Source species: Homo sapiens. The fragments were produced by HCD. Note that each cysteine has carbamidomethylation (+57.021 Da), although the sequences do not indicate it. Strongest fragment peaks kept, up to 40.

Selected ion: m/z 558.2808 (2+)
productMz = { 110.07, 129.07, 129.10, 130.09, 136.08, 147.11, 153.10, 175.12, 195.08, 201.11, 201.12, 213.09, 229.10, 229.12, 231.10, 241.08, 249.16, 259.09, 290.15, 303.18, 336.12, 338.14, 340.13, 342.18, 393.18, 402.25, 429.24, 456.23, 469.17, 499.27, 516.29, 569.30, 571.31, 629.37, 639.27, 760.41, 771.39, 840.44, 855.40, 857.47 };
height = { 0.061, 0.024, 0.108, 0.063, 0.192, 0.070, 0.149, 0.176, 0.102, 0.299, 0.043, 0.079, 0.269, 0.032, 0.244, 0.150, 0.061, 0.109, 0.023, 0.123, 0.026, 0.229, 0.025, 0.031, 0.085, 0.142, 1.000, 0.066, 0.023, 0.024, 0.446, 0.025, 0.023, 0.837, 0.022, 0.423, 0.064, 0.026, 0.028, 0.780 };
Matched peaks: 429.24 y7(2+), 629.37 y5, 857.47 y7, 516.29 y4, 760.41 y6, 201.11 internal-PM-CO, 229.10 internal-PM, 231.10 a2, 338.14 b3-H2O, 175.12 y1, 241.08 b2-H2O, 402.25 y3, 303.18 y2, 259.09 b2, 456.23 internal-PMLN, 342.18 internal-PML, 840.44 y7-NH3, 499.27 y4-NH3, 469.17 b4-H2O
Peptide: EEPMLNVQR - secure, 99%
Modified residues: none | Chemical formula: C46H78N14O16S | Theoretical neutral mass: 1114.5441 Da | Precursor error: +2.6 ppm | Backbone bonds with an ion: 7 of 8 | Taxon: Homo sapiens